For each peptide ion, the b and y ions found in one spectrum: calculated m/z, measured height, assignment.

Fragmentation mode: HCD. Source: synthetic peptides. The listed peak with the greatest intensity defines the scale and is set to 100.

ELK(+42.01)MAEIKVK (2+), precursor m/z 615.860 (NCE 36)
	147.113;37 <y(1)>
	243.134;11 <b(2)>
	246.181;30 <y(2)>
	374.276;44 <y(3)>
	413.239;40 <b(3)>
	487.360;35 <y(4)>
	494.797;25 <y(8)^2+>
	616.403;26 <y(5)>
	687.440;83 <y(6)>
	818.480;100 <y(7)>
	988.586;32 <y(8)>

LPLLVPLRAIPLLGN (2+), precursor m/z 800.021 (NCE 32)
	133.061;10 <y(1)>
	190.082;10 <y(2)>
	211.144;75 <b(2)>
	303.166;10 <y(3)>
	324.228;93 <b(3)>
	437.312;33 <b(4)>
	487.331;9 <b(9)^2+>
	513.303;24 <y(5)>
	536.381;13 <b(5)>
	543.874;8 <b(10)^2+>
	592.400;7 <b(11)^2+>
	648.942;4 <b(12)^2+>
	853.525;1 <y(8)>
	902.619;2 <b(8)>
	966.609;2 <y(9)>
	973.656;18 <b(9)>
	1063.662;100 <y(10)>
	1086.740;32 <b(10)>
	1162.731;28 <y(11)>
	1183.792;4 <b(11)>
	1275.815;16 <y(12)>
	1296.877;13 <b(12)>
	1388.899;11 <y(13)>
	1409.961;4 <b(13)>
	1466.982;1 <b(14)>
	1485.952;2 <y(14)>

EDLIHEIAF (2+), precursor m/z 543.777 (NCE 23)
	166.086;100 <y(1)>
	237.123;53 <y(2)>
	245.077;6 <b(2)>
	358.161;3 <b(3)>
	369.177;1 <b(6)^2+>
	425.719;5 <b(7)^2+>
	461.237;10 <b(8)^2+>
	471.245;1 <b(4)>
	608.304;2 <b(5)>
	616.309;5 <y(5)>
	729.393;4 <y(6)>
	737.346;10 <b(6)>
	842.477;6 <y(7)>
	850.430;41 <b(7)>
	921.468;66 <b(8)>
	957.504;2 <y(8)>

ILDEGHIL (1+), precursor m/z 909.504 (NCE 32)
	227.175;2 <b(2)>
	245.186;1 <y(2)>
	342.202;3 <b(3)>
	382.245;15 <y(3)>
	439.266;10 <y(4)>
	471.245;2 <b(4)>
	528.266;3 <b(5)>
	568.309;8 <y(5)>
	665.325;100 <b(6)>
	683.336;7 <y(6)>
	778.409;32 <b(7)>
	796.420;6 <y(7)>

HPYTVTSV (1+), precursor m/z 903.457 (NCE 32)
	205.118;3 <y(2)>
	235.119;100 <b(2)>
	306.166;8 <y(3)>
	398.182;15 <b(3)>
	405.234;3 <y(4)>
	499.230;8 <b(4)>
	598.298;12 <b(5)>
	669.345;4 <y(6)>
	699.346;4 <b(6)>
	766.398;14 <y(7)>
	786.378;17 <b(7)>

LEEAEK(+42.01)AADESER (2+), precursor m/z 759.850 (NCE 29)
	175.119;8 <y(1)>
	243.134;49 <b(2)>
	304.162;4 <y(2)>
	372.177;23 <b(3)>
	391.194;14 <y(3)>
	443.214;15 <b(4)>
	474.225;6 <y(8)^2+>
	500.235;4 <b(9)^2+>
	520.236;23 <y(4)>
	538.746;4 <y(9)^2+>
	572.256;5 <b(5)>
	574.265;5 <y(10)^2+>
	635.263;31 <y(5)>
	638.786;6 <y(11)^2+>
	703.307;1 <y(12)^2+>
	706.300;70 <y(6)>
	742.362;9 <b(6)>
	777.337;100 <y(7)>
	813.399;4 <b(7)>
	884.436;1 <b(8)>
	947.443;65 <y(8)>
	1076.485;49 <y(9)>
	1147.523;47 <y(10)>
	1276.565;38 <y(11)>
	1405.608;3 <y(12)>

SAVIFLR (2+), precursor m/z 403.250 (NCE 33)
	159.076;42 <b(2)>
	175.119;58 <y(1)>
	258.145;12 <b(3)>
	288.203;23 <y(2)>
	435.271;83 <y(3)>
	548.355;100 <y(4)>
	647.424;61 <y(5)>
	718.461;6 <y(6)>

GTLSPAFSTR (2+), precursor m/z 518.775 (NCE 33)
	159.076;8 <b(2)>
	175.119;5 <y(1)>
	272.160;3 <b(3)>
	276.167;1 <y(2)>
	339.682;25 <y(6)^2+>
	359.193;8 <b(4)>
	363.199;6 <y(3)>
	383.198;4 <y(7)^2+>
	510.267;14 <y(4)>
	581.304;15 <y(5)>
	678.357;100 <y(6)>
	765.389;42 <y(7)>
	878.473;11 <y(8)>

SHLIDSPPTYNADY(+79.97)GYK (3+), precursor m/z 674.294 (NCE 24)
	147.113;17 <y(1)>
	225.098;30 <b(2)>
	338.182;20 <b(3)>
	367.198;9 <y(3)>
	375.693;30 <b(7)^2+>
	398.649;3 <y(6)^2+>
	424.219;20 <b(8)^2+>
	451.266;15 <b(4)>
	455.671;18 <y(7)^2+>
	474.743;16 <b(9)^2+>
	537.202;30 <y(8)^2+>
	556.275;5 <b(10)^2+>
	566.293;11 <b(5)>
	610.227;22 <y(4)>
	613.296;15 <b(11)^2+>
	636.253;12 <y(10)^2+>
	648.815;21 <b(12)^2+>
	653.325;100 <b(6)>
	684.779;62 <y(11)^2+>
	725.254;56 <y(5)>
	728.295;4 <y(12)^2+>
	750.378;16 <b(7)>
	796.291;74 <y(6)>
	910.334;82 <y(7)>
	948.479;33 <b(9)>
	1073.398;39 <y(8)>
	1111.542;11 <b(10)>
	1174.445;21 <y(9)>
	1271.498;26 <y(10)>

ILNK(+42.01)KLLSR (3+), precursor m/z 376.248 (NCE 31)
	175.119;18 <y(1)>
	227.175;9 <b(2)>
	262.151;29 <y(2)>
	308.711;4 <y(5)^2+>
	375.235;63 <y(3)>
	393.763;54 <y(6)^2+>
	450.785;69 <y(7)^2+>
	488.319;94 <y(4)>
	507.327;70 <y(8)^2+>
	616.414;100 <y(5)>
	639.419;8 <b(5)>
	752.503;2 <b(6)>
	786.520;35 <y(6)>
	900.562;10 <y(7)>

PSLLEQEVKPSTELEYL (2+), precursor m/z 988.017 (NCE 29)
	185.092;14 <b(2)>
	295.165;62 <y(2)>
	298.176;49 <b(3)>
	411.260;22 <b(4)>
	540.303;41 <b(5)>
	668.361;20 <b(6)>
	719.875;18 <b(13)^2+>
	776.417;37 <b(14)^2+>
	797.404;46 <b(7)>
	840.938;76 <b(15)^2+>
	896.472;100 <b(8)>
	922.470;27 <b(16)^2+>
	951.467;47 <y(8)>
	1024.567;25 <b(9)>
	1079.562;27 <y(9)>
	1178.630;16 <y(10)>
	1435.731;15 <y(12)>
	1677.858;14 <y(14)>
	1680.869;22 <b(15)>

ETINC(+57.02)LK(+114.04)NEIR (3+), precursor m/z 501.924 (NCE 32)
	175.119;24 <y(1)>
	231.098;7 <b(2)>
	288.203;61 <y(2)>
	387.217;19 <y(5)^2+>
	417.246;20 <y(3)>
	443.759;9 <y(6)^2+>
	487.242;2 <b(7)^2+>
	523.774;24 <y(7)^2+>
	531.289;100 <y(4)>
	544.264;2 <b(8)^2+>
	580.796;18 <y(8)^2+>
	618.255;1 <b(5)>
	637.338;3 <y(9)^2+>
	773.426;30 <y(5)>
	886.510;15 <y(6)>
	1046.541;7 <y(7)>
	1160.584;3 <y(8)>

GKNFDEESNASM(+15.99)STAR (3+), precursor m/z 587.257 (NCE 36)
	175.119;24 <y(1)>
	186.124;29 <b(2)>
	246.156;13 <y(2)>
	291.139;3 <y(5)^2+>
	300.167;9 <b(3)>
	334.655;9 <y(6)^2+>
	347.204;23 <y(3)>
	370.174;2 <y(7)^2+>
	434.236;100 <y(4)>
	447.235;10 <b(4)>
	562.262;20 <b(5)>
	581.271;57 <y(5)>
	668.303;76 <y(6)>
	691.305;12 <b(6)>
	739.340;23 <y(7)>
	820.347;10 <b(7)>
	853.383;11 <y(8)>
	907.379;8 <b(8)>
	940.415;3 <y(9)>
	1021.422;13 <b(9)>

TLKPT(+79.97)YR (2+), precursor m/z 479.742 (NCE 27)
	175.119;17 <y(1)>
	215.139;63 <b(2)>
	308.628;3 <y(4)^2+>
	338.182;79 <y(2)>
	343.234;12 <b(3)>
	372.676;100 <y(5)^2+>
	429.218;16 <y(6)^2+>
	519.196;4 <y(3)>
	616.249;88 <y(4)>
	621.301;3 <b(5)>
	744.344;97 <y(5)>
	857.428;3 <y(6)>